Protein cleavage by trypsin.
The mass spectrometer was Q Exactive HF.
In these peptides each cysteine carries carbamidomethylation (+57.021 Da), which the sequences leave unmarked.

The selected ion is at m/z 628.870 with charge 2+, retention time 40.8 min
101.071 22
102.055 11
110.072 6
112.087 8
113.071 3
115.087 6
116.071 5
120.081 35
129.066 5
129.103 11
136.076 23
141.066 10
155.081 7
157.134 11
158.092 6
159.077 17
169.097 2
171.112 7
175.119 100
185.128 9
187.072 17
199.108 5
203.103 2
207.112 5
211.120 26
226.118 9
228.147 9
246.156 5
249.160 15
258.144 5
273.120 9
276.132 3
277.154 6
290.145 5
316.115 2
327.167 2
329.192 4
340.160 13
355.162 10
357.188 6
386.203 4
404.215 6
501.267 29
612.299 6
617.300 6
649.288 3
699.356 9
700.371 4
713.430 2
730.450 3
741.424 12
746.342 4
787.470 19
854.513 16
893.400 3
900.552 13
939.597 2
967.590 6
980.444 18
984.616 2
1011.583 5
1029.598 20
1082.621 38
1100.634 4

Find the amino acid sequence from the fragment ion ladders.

From precursor m/z 628.870 and charge 2+, the neutral mass comes to 1255.725 Da.

y-ion series, C-terminus onward, starting at 19.018 (water plus a proton):
y1 175.119: +156.101 = R
y2 290.145: +115.026 = D
y ion 730.450: +440.305 = an unresolved gap
y ion 787.470: +57.020 = G
y ion 900.552: +113.082 = L/I
y ion 1029.598: +129.046 = E
Taking the last y ion from MH+ leaves 227.13 = tentatively A + R, or L/I + N, or Q + V, order unknown

b ladder, starting at 1.007 for a proton, read from the N-terminus:
b2 228.147: +227.140 = tentatively A + R, or L/I + N, or Q + V, order unknown
b3 357.188: +129.041 = E
b ion 741.424: +384.236 = an unresolved gap
b ion 854.513: +113.089 = L/I
b ion 967.590: +113.077 = L/I
b ion 1082.621: +115.031 = D
From the end of the b ladder to the whole peptide (MH+, less water): 156.10 = R

Across the two ladders, b 741.424 to the complement of y 730.450: 214.13 = tentatively L/I + T, order unknown

Putting the steps together: [gap 227.140]ELG[gap 214.13]LLDR. This is not a full sequence. L stands for leucine or isoleucine, which have the same mass.

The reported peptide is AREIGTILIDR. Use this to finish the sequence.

227.140 Da is AR, whose residues add up to 227.138.
214.13 Da is TI, whose residues add up to 214.132.
Calculated mass 1255.725 Da; observed 1255.725 Da.

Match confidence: almost certain, 99%
Annotation:
imm E	102.055
imm R-17	112.087
internal GT-18	141.066
y1-17	158.092
internal GT	159.077
internal IG	171.112
y1	175.119
b2-17	211.120
b2	228.147
y2-17	273.120
y2	290.145
a3	329.192
b3-17	340.160
b3	357.188
y3-17	386.203
y6-17	713.430
y6	730.450
b7	741.424
y7	787.470
b8	854.513
y8	900.552
a9	939.597
b9	967.590
y9-18	1011.583
y9	1029.598
b10	1082.621